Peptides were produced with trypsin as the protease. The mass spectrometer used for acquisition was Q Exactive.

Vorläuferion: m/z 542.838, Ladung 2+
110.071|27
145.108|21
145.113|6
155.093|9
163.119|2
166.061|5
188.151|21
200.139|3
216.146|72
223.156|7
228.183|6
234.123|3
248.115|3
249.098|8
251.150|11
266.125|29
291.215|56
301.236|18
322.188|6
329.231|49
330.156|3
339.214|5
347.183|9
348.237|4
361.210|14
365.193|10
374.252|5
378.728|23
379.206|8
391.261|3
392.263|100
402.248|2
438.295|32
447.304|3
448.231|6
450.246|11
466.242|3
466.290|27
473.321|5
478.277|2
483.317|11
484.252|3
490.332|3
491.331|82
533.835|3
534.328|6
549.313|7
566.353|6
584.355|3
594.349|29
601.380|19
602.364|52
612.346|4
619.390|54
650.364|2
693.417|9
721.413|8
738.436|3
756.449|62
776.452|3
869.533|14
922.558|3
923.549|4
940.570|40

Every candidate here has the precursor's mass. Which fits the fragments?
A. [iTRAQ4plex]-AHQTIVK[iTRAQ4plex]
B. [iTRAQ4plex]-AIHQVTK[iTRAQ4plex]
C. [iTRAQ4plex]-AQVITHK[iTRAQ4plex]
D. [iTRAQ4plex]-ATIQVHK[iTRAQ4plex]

B: [iTRAQ4plex]-AIHQVTK[iTRAQ4plex]. The b and y ions that match come to 3 for A, 12 for B, 3 for C and 3 for D.

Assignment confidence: 0.99
Fragment assignments:
291.215: y1
392.263: y2
491.331: y3
619.390: y4
756.449: y5
378.728: y5 2+
869.533: y6
216.146: b1
329.231: b2
466.290: b3
594.349: b4
693.417: b5
374.252: y2-H2O
473.321: y3-H2O
601.380: y4-H2O
602.364: y4-NH3
738.436: y5-H2O
776.452: b6-H2O
188.151: a1
301.236: a2
438.295: a3
566.353: a4
533.835: prec-H2O 2+
534.328: prec-NH3 2+
223.156: internal-IH-CO
251.150: internal-IH
266.125: internal-HQ
365.193: internal-HQV
379.206: internal-IHQ
466.242: internal-HQVT
478.277: internal-IHQV
110.071: imm H
145.108: intact tag